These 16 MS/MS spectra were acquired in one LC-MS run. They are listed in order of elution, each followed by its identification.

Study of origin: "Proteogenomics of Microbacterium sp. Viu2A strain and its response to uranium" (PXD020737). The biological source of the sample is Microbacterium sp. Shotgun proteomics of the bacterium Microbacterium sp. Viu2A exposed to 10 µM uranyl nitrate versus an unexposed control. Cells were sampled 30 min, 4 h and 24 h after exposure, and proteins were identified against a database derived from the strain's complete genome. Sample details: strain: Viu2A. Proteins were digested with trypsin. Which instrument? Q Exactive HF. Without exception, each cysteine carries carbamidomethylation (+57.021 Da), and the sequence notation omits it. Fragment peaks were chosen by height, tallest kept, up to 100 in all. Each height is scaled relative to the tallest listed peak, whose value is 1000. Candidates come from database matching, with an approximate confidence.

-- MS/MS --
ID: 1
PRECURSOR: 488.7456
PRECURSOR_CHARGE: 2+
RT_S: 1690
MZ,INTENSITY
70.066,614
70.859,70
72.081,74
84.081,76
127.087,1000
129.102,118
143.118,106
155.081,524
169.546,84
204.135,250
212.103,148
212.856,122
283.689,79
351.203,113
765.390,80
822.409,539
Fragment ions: 204.135 (y2+), 351.203 (y3+), 765.390 (y9+), 822.409 (y10+), 155.081 (b2+), 212.103 (b3+), 129.102 (y1-H2O+), 127.087 (a2+), 70.066 (imm. P), 84.081 (imm. K-NH3)
Putative peptide: GPGGGTAGAFGK (fairly confident, 90%)
Modifications: none
Theoretical neutral mass: 975.4774 Da

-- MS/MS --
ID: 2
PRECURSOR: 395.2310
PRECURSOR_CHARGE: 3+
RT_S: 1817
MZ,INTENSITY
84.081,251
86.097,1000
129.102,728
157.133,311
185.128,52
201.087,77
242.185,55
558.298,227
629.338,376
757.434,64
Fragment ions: 558.298 (y6+), 629.338 (y7+), 757.434 (y8+), 185.128 (b2+), 157.133 (a2+), 201.087 (int. AE), 242.185 (int. LK), 84.081 (imm. K-NH3), 86.097 (imm. L/I)
Putative peptide: LAELKAGGTAPR (fairly confident, 90%)
Modifications: none
Theoretical neutral mass: 1182.6721 Da

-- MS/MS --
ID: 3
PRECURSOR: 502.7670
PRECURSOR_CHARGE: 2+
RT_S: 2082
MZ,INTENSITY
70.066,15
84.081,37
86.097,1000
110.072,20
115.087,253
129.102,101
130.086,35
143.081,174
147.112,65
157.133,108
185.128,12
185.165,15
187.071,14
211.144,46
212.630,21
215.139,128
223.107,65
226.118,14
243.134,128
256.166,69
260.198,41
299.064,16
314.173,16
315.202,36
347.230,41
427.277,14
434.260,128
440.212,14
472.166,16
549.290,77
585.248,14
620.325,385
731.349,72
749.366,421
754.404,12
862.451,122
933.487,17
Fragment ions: 147.112 (y1+), 260.198 (y2+), 347.230 (y3+), 434.260 (y4+), 549.290 (y5+), 620.325 (y6+), 749.366 (y7+), 862.451 (y8+), 933.487 (y9+), 143.081 (b2+), 256.166 (b3+), 129.102 (y1-H2O+), 130.086 (y1-NH3+), 731.349 (y7-H2O+), 115.087 (a2+), 157.133 (int. AI-CO), 185.128 (int. AI), 187.071 (int. AD), 215.139 (int. IE-CO), 243.134 (int. IE), 314.173 (int. AIE), 84.081 (imm. K-NH3), 86.097 (imm. L/I)
Putative peptide: AAIEADSSLK (confident, 99%)
Modifications: none
Theoretical neutral mass: 1003.5186 Da

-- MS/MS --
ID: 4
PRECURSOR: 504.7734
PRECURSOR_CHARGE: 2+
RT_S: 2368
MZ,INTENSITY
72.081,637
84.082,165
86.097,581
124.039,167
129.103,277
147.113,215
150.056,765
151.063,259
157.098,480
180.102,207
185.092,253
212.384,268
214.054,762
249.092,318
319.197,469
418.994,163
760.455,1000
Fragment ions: 147.113 (y1+), 319.197 (y3+), 760.455 (y8+), 249.092 (b2+), 129.103 (y1-H2O+), 185.092 (b2-CH4SO+), 84.082 (imm. K-NH3), 86.097 (imm. L/I)
Putative peptide: TM(+15.99)GSLALTAK (fairly confident, 90%)
Modifications: oxidation on M2
Theoretical neutral mass: 1007.5321 Da

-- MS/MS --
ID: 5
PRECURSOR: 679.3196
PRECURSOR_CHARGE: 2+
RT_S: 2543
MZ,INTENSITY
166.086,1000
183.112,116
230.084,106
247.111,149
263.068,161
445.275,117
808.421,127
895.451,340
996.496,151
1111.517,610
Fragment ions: 445.275 (y5+), 808.421 (y8+), 895.451 (y9+), 996.496 (y10+), 1111.517 (y11+), 247.111 (b2+), 183.112 (b2-CH4SO+), 263.068 (int. M(+15.99)D)
Putative peptide: VM(+15.99)DTSYAEGAGIK (fairly confident, 90%)
Modifications: oxidation on M2
Theoretical neutral mass: 1356.6231 Da

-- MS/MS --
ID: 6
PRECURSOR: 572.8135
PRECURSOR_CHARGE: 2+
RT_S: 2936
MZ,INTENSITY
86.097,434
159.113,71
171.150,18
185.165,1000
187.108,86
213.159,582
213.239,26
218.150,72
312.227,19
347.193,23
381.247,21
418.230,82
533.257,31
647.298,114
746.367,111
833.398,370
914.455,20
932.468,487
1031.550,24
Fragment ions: 218.150 (y2+), 347.193 (y3+), 418.230 (y4+), 533.257 (y5+), 647.298 (y6+), 746.367 (y7+), 833.398 (y8+), 932.468 (y9+), 213.159 (b2+), 312.227 (b3+), 914.455 (y9-H2O+), 381.247 (b4-H2O+), 185.165 (a2+), 159.113 (int. VS-CO), 187.108 (int. VS), 86.097 (imm. L/I)
Putative peptide: LVVSVNDAEAK (confident, 99%)
Modifications: none
Theoretical neutral mass: 1143.6136 Da

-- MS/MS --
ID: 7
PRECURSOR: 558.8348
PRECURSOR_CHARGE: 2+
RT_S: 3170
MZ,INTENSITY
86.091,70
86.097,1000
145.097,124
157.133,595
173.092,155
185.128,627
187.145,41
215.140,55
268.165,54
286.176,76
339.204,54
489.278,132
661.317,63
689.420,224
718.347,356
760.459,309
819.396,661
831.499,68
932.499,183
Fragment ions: 689.420 (y7+), 760.459 (y8+), 831.499 (y9+), 185.128 (b2+), 286.176 (b3+), 268.165 (b3-H2O+), 339.204 (b4-H2O+), 157.133 (a2+), 145.097 (int. AT-CO), 173.092 (int. AT), 187.145 (int. LT-CO), 215.140 (int. LT), 86.097 (imm. L/I)
Putative peptide: LATAAGALTVTK (fairly confident, 90%)
Modifications: none
Theoretical neutral mass: 1115.6550 Da

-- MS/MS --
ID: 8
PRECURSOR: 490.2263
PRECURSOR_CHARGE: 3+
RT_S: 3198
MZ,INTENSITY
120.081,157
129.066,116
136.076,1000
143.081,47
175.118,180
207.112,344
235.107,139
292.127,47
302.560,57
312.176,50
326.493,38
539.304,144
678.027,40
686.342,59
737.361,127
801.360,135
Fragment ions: 175.118 (y1+), 312.176 (y2+), 539.304 (y5+), 686.342 (y6+), 801.360 (y7+), 129.066 (b2+), 292.127 (b3+), 143.081 (int. AA), 207.112 (int. AY-CO), 235.107 (int. AY), 120.081 (imm. F), 136.076 (imm. Y)
Putative peptide: GAYAASFDM(+15.99)GGLHR (confident, 99%)
Modifications: oxidation on M9
Theoretical neutral mass: 1467.6565 Da

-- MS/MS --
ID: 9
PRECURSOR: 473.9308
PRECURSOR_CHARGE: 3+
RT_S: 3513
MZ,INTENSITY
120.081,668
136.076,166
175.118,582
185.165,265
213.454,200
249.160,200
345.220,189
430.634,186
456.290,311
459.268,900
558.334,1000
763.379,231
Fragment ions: 175.118 (y1+), 345.220 (y3+), 459.268 (y4+), 558.334 (y5+), 763.379 (b7+), 120.081 (imm. F)
Putative peptide: AM(+15.99)KPTAFVVNVAR (fairly confident, 90%)
Modifications: oxidation on M2
Theoretical neutral mass: 1418.7704 Da

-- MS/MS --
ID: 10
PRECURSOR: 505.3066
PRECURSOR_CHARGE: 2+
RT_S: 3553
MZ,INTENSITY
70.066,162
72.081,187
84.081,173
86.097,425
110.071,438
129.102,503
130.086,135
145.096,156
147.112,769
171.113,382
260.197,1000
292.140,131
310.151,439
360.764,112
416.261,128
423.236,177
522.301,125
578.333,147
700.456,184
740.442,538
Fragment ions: 147.112 (y1+), 260.197 (y2+), 700.456 (y6+), 310.151 (b3+), 423.236 (b4+), 522.301 (b5+), 129.102 (y1-H2O+), 130.086 (y1-NH3+), 292.140 (b3-H2O+), 145.096 (a2+), 72.081 (imm. V), 84.081 (imm. K-NH3), 86.097 (imm. L/I), 110.071 (imm. H)
Putative peptide: ATHLVIDLK (confident, 99%)
Modifications: none
Theoretical neutral mass: 1008.5968 Da

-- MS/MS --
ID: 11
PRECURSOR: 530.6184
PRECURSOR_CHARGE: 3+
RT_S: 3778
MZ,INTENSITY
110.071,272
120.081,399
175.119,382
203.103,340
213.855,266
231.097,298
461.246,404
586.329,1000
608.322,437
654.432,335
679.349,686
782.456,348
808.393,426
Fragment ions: 175.119 (y1+), 461.246 (y4+), 608.322 (y5+), 679.349 (y6+), 808.393 (y7+), 586.329 (b6+), 782.456 (b8+), 120.081 (imm. F)
Putative peptide: LRGATSPVEAFTQGR (fairly confident, 90%)
Modifications: none
Theoretical neutral mass: 1588.8322 Da

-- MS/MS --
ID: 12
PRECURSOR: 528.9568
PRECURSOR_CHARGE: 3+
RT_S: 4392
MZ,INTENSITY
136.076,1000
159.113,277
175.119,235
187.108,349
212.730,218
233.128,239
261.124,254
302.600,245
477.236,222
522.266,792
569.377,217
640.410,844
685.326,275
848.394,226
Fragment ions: 175.119 (y1+), 522.266 (y4+), 685.326 (y5+), 848.394 (y6+), 569.377 (b5+), 640.410 (b6+), 233.128 (int. PY-CO), 261.124 (int. PY), 136.076 (imm. Y)
Putative peptide: RITVVAPYYPYSR (confident, 99%)
Modifications: none
Theoretical neutral mass: 1583.8460 Da

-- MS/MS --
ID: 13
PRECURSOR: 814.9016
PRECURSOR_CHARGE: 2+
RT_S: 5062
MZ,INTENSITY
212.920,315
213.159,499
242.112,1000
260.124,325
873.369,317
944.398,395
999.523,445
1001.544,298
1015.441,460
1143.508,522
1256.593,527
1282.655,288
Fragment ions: 873.369 (y6+), 944.398 (y7+), 1015.441 (y8+), 1143.508 (y9+), 1256.593 (y10+), 260.124 (b3+), 242.112 (b3-H2O+)
Putative peptide: STALLQAAYNYEER (fairly confident, 90%)
Modifications: none
Theoretical neutral mass: 1627.7842 Da

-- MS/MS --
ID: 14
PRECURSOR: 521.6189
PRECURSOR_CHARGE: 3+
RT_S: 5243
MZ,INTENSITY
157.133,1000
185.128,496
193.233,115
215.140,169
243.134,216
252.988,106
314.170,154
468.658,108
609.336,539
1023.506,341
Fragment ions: 609.336 (y5+), 1023.506 (y9+), 185.128 (b2+), 314.170 (b3+), 157.133 (a2+), 215.140 (int. LE-CO), 243.134 (int. LE)
Putative peptide: ALEILADEVPDHLK (fairly confident, 90%)
Modifications: none
Theoretical neutral mass: 1561.8352 Da

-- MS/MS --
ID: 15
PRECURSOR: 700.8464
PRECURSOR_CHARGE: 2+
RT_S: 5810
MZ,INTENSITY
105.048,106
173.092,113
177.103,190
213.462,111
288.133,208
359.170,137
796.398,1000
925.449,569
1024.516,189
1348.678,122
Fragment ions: 796.398 (y6+), 925.449 (y7+), 1024.516 (y8+), 288.133 (b3-H2O+), 359.170 (b4-H2O+), 177.103 (a2+), 173.092 (int. TA)
Putative peptide: GFTAVEPYDFVR (fairly confident, 90%)
Modifications: none
Theoretical neutral mass: 1399.6772 Da

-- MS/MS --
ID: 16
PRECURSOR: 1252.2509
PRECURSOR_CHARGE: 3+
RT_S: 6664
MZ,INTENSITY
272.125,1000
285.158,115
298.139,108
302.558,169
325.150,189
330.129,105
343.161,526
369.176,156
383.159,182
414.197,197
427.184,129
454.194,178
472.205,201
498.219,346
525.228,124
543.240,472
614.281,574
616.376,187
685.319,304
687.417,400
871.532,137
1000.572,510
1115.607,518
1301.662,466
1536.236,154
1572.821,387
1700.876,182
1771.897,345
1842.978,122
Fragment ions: 616.376 (y5+), 687.417 (y6+), 871.532 (y8+), 1000.572 (y9+), 1115.607 (y10+), 1301.662 (y12+), 1572.821 (y15+), 1700.876 (y17+), 1771.897 (y18+), 1842.978 (y19+), 272.125 (b3+), 343.161 (b4+), 472.205 (b5+), 543.240 (b6+), 614.281 (b7+), 685.319 (b8+), 325.150 (b4-H2O+), 454.194 (b5-H2O+), 525.228 (b6-H2O+), 330.129 (int. EAE)
Putative peptide: AAEAEAAAGDDFGGQSFTSEAAGAGTLADDEALAALREK (fairly confident, 90%)
Modifications: none
Theoretical neutral mass: 3753.7242 Da